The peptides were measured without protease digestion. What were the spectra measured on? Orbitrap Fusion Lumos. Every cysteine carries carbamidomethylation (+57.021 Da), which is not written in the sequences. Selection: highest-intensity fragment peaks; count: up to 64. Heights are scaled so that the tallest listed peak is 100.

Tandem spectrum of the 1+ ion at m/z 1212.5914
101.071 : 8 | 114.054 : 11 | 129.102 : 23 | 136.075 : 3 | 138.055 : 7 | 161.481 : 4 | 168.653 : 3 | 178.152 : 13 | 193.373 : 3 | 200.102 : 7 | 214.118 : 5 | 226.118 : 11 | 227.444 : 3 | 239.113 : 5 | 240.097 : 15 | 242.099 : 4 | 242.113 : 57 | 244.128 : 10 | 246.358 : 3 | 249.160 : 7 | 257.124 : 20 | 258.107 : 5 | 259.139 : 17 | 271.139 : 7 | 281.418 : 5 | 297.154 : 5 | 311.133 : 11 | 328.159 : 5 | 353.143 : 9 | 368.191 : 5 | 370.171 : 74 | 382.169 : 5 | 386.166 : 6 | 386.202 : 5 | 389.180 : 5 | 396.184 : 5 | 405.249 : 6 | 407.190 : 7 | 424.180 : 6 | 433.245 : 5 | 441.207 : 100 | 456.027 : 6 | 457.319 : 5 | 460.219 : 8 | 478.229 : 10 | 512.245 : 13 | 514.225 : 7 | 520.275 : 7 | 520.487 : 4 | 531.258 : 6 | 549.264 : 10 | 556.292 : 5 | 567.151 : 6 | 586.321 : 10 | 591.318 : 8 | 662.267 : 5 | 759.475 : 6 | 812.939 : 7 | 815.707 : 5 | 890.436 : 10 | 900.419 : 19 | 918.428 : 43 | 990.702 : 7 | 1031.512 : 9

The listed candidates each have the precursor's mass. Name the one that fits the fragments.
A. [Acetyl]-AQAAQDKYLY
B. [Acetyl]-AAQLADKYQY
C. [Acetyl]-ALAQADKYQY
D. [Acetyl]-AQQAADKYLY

It's D: [Acetyl]-AQQAADKYLY. b and y ions that find a matching peak: 6 for A, 2 for B, 2 for C and 8 for D.

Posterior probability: 99%
Peaks accounted for:
m/z 101.07: Imm-Q
m/z 114.05: b1
m/z 136.08: Imm-Y
m/z 200.10: int QA
m/z 214.12: a2
m/z 242.11: b2
m/z 244.13: int DK
m/z 257.12: int QQ
m/z 258.11: int AAD
m/z 271.14: int QAA
m/z 328.16: int QQA
m/z 370.17: b3
m/z 386.17: int QAAD
m/z 386.20: int AADK
m/z 405.25: int KYL
m/z 407.19: int DKY
m/z 441.21: b4
m/z 478.23: int ADKY
m/z 512.25: b5
m/z 520.28: int DKYL
m/z 586.32: y4
m/z 890.44: a8
m/z 900.42: b8-18
m/z 918.43: b8
m/z 1031.51: b9